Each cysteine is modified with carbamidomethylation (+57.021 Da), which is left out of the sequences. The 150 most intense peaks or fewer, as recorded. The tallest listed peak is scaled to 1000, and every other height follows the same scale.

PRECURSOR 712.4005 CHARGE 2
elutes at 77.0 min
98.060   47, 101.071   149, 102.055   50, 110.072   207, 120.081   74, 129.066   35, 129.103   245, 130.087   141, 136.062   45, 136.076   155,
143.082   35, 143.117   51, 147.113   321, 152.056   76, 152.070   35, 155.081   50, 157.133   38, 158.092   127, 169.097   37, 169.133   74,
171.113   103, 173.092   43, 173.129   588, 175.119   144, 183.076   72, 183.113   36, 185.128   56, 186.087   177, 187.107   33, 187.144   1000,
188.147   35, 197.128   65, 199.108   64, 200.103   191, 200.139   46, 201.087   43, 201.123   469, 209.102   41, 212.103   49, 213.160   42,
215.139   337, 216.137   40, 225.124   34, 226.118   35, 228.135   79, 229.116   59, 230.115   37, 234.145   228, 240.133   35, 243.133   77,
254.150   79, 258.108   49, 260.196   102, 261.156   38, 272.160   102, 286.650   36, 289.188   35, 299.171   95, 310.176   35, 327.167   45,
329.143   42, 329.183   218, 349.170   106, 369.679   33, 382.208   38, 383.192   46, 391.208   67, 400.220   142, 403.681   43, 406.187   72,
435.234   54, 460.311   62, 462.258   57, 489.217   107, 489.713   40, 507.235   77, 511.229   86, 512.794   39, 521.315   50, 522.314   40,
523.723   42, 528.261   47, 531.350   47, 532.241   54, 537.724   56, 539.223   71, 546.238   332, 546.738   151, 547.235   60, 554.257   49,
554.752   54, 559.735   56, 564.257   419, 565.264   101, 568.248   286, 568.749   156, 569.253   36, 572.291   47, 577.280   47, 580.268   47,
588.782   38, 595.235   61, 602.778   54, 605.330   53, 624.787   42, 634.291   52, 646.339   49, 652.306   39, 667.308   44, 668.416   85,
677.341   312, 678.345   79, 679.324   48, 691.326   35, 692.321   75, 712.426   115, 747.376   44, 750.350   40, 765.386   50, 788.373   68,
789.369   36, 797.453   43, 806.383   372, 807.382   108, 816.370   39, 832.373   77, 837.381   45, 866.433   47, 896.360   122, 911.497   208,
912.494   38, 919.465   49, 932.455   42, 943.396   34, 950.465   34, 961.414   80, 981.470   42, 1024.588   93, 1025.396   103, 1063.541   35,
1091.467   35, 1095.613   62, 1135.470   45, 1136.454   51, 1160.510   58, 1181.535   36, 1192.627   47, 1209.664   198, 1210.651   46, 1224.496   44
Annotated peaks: 102.06 E immonium | 110.07 H immonium | 129.10 y(1)-18 | 130.09 y(1)-17 | 147.11 y(1) | 187.14 a(2) | 188.15 a(2)+i | 197.13 b(2)-18 | 215.14 b(2) | 254.15 int. ASI-18 | 260.20 y(2) | 272.16 int. ASI | 299.17 int. INA | 329.18 b(3) | 382.21 b(4)-18 | 383.19 b(4)-17 | 400.22 b(4) | 460.31 y(4) | 512.79 y(9)^2 | 531.35 y(5) | 605.33 y(11)^2 | 668.42 y(6) | 797.45 y(7) | 911.50 y(8) | 912.49 y(8)+i | 1024.59 y(9) | 1095.61 y(10) | 1192.63 y(11)-17 | 1209.66 y(11)
Match: TINAINEHASILK [0.99]
Mods: none
Monoisotopic mass: 1422.7831 Da
Intensity explained: 30%
Bonds covered: 10 of 12
Protein: MICOS complex subunit MIC60-1 (immt-1, Q22505)
Order not shown by the fragments: T1-I2, S10-I11

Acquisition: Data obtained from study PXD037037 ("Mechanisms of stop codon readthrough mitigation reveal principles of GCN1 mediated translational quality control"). The study covers Caenorhabditis elegans and Homo sapiens. The peptides come from proteins digested with trypsin. The measurements used Q Exactive HF as the mass spectrometer and HCD for fragmentation.